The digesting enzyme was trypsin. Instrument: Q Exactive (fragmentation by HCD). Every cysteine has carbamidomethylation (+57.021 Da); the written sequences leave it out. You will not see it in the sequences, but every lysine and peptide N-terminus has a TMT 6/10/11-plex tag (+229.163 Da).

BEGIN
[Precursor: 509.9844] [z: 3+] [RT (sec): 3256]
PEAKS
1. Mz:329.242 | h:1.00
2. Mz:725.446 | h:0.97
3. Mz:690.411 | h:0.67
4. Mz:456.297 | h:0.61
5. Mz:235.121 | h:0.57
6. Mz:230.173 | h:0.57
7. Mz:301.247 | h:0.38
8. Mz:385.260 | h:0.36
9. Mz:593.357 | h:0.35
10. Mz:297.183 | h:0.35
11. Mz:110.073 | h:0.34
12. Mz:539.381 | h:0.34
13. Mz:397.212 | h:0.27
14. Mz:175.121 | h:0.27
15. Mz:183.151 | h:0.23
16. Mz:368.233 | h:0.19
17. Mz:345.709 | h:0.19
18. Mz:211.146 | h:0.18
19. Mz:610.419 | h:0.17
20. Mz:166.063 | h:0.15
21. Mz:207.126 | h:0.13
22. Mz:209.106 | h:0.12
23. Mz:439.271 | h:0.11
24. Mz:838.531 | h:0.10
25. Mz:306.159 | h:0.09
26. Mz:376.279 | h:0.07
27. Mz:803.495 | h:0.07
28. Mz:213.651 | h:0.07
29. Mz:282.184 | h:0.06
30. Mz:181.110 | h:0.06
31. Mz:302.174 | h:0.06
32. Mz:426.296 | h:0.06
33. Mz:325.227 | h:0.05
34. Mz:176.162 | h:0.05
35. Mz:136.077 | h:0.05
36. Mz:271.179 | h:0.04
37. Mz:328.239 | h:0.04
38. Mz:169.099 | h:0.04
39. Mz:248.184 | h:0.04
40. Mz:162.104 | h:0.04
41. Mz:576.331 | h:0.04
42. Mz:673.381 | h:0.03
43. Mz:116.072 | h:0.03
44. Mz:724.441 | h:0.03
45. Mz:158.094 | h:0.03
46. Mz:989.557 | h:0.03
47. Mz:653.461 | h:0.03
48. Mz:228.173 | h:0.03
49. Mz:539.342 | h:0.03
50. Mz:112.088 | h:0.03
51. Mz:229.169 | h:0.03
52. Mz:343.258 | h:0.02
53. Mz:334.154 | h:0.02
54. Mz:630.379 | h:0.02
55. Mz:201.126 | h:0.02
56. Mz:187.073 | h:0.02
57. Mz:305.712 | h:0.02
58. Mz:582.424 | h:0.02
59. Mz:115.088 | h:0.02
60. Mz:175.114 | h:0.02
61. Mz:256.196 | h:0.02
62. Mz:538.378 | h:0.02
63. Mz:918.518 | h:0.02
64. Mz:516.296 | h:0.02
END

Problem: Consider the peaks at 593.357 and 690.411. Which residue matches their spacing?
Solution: The spacing comes out at 97.054. That corresponds to proline (P), residue mass 97.053.

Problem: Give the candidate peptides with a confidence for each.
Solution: VPLADIPHAPIR
Match probability: 99%

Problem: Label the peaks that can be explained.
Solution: 110.07 imm(H) | 112.09 imm(R-NH3) | 158.09 y1-NH3 | 169.10 AP internal | 175.12 y1 | 181.11 HA-CO internal | 183.15 PL-CO internal | 187.07 AD internal | 207.13 PH-CO internal | 209.11 HA internal | 211.15 PL internal | 230.17 intact tag | 235.12 PH internal | 271.18 y2-NH3 | 282.18 PLA internal | 297.18 y5^2 | 301.25 a1 | 306.16 PHA internal | 329.24 b1 | 345.71 y6^2 | 368.23 y3-NH3 | 385.26 y3 | 397.21 PLAD internal | 426.30 b2 | 439.27 y4-NH3 | 456.30 y4 | 516.30 PHAPI internal | 539.38 b3 | 576.33 y5-NH3 | 582.42 a4 | 593.36 y5 | 610.42 b4 | 673.38 y6-NH3 | 690.41 y6 | 725.45 b5 | 803.50 y7 | 838.53 b6 | 918.52 y8 | 989.56 y9

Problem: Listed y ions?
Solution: y1, y3, y4, y5, y6, y7, y8 and y9.